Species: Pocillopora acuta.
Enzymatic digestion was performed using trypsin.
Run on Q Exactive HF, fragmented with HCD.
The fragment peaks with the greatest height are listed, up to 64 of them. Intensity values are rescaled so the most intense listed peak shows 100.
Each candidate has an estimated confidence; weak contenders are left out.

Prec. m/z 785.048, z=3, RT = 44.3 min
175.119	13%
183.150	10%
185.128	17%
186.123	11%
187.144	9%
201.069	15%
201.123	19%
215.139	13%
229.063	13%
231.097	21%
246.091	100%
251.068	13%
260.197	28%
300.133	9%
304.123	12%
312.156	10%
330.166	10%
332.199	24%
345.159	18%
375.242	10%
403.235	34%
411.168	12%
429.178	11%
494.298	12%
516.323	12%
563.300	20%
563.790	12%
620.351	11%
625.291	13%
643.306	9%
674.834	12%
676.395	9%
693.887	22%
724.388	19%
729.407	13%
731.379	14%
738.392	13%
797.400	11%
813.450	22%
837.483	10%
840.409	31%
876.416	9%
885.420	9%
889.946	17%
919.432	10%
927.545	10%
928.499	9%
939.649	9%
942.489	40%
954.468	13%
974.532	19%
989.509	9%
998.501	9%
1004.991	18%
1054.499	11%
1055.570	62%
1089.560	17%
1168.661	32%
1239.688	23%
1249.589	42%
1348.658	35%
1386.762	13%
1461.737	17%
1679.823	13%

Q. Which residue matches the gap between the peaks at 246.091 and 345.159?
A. The match is valine (V): gap 99.068, residue mass 99.068.

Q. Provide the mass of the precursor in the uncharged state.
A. 2352.122 Da, from (m/z − 1.00728) × 3.

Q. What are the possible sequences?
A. MNVTEVSMLVC[Carbamidomethyl]DHITEAYLK [near certain, 99%]

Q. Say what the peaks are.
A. 187.144 [int IT-CO]; 201.123 [int VT]; 215.139 [int IT]; 229.063 [b(2)-NH3]; 231.097 [int TE]; 246.091 [b(2)]; 260.197 [y(2)]; 312.156 [int VTE-H2O]; 330.166 [int VTE]; 345.159 [b(3)]; 429.178 [b(4)-NH3]; 494.298 [y(4)]; 625.291 [y(10)++]; 674.834 [y(11)++]; 724.388 [y(6)]; 731.379 [y(12)++]; 837.483 [y(7)]; 840.409 [y(14)++]; 889.946 [y(15)++]; 954.468 [y(16)++]; 974.532 [y(8)]; 1004.991 [y(17)++]; 1089.560 [y(9)]; 1249.589 [y(10)]; 1348.658 [y(11)]; 1461.737 [y(12)]; 1679.823 [y(14)]

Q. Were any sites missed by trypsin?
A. No site was missed.

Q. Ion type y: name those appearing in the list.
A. y2, y4, y6, y7, y8, y9, y10, y11, y12, y14, y15, y16 and y17.

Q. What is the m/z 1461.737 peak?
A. The peak at m/z 1461.737 is assigned to y(12), which represents the last 12 residues (LVCDHITEAYLK), charge 1+.

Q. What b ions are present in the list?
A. b2 and b3.